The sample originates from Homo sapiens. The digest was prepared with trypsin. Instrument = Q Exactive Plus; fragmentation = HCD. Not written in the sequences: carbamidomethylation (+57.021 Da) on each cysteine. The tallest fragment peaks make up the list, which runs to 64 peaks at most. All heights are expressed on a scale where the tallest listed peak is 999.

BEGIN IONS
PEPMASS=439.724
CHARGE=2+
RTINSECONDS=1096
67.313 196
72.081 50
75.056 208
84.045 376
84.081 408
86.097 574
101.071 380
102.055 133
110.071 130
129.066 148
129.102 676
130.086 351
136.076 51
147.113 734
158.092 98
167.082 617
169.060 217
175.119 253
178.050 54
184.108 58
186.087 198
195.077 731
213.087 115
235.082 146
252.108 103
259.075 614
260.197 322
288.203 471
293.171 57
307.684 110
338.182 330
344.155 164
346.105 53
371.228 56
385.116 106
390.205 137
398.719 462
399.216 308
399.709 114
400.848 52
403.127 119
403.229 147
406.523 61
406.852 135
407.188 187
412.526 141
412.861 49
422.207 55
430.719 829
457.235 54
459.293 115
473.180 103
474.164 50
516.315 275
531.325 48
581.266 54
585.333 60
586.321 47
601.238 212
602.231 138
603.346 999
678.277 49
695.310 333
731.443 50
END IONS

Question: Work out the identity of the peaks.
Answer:
- y1 +K, 147.113
- y2 +I, 260.197
- y4 +AQ, 459.293
- y5 +G, 516.315
- y6 +S, 603.346
- y1-H2O, 129.102
- y1-NH3, 130.086
- y3-NH3, 371.228
- y6-H2O, 585.333
- y6-NH3, 586.321
- y6-H2O 2+, 293.171
- b2-NH3, 259.075
- b3-NH3, 346.105
- b4-NH3, 403.127
- b5-H2O, 473.180
- b5-NH3, 474.164
- b6-H2O, 601.238
- a1, 101.071
- prec-H2O 2+, 430.719
- int(GA), 129.066
- int(SGAQ), 344.155
- Imm-Q-NH3, 84.045
- Imm-K-NH3, 84.081
- Imm-L/I, 86.097

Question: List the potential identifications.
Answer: QM(ox)SGAQIK
Estimated probability: 99%
Not ruled out: none

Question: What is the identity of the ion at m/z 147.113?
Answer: m/z 147.113 corresponds to y1, i.e. the last residue (K), charge 1+.

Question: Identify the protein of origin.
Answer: Poly(rC)-binding protein 1 (PCBP1, Q15365), residues 307 to 314 (other genes whose proteins hold it: 2).